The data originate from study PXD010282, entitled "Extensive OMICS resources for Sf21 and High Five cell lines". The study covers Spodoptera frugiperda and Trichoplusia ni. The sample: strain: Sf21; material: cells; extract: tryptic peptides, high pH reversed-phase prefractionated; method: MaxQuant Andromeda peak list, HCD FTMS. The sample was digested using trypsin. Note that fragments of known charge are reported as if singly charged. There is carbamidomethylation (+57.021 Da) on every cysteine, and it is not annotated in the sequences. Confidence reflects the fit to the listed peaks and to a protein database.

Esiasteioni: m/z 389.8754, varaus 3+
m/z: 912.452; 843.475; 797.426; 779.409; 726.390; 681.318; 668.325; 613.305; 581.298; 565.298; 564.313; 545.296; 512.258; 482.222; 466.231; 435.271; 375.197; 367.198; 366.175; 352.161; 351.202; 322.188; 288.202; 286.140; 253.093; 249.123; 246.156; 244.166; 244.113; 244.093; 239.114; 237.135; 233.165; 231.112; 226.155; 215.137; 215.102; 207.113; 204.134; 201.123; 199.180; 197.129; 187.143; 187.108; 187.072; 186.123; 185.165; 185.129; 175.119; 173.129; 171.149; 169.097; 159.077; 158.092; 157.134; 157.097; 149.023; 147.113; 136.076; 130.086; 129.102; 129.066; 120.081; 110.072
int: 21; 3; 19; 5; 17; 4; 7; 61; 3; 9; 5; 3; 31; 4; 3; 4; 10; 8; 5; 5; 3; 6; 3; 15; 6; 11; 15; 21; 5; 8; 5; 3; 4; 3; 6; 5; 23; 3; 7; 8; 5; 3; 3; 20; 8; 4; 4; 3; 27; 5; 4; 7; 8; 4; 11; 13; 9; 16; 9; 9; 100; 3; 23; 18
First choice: GVVDAITHEAR - 0.99
Mods: none
Molecular formula: C49H82N16O17
Precursor mass error: -0.0 ppm
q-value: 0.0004
Measured neutral mass: 1166.604 Da
What each peak is: 129.10 -> a_2, 613.31 -> y_5, 512.26 -> y_4, 175.12 -> y_1, 215.10 -> int(VD), 912.45 -> y_8, 187.11 -> int(VD-CO), 797.43 -> y_7, 110.07 -> imm H, 726.39 -> y_6, 246.16 -> y_2, 286.14 -> int(VDA), 157.10 -> b_2, 157.13 -> int(AI-CO), 375.20 -> y_3, 159.08 -> int(DA-CO), 187.07 -> int(DA), 215.14 -> int(IT), 779.41 -> y_7-H2O, 239.11 -> int(TH), 158.09 -> y_1-NH3, 185.13 -> int(AI), 187.14 -> int(IT-CO), 197.13 -> int(IT-H2O)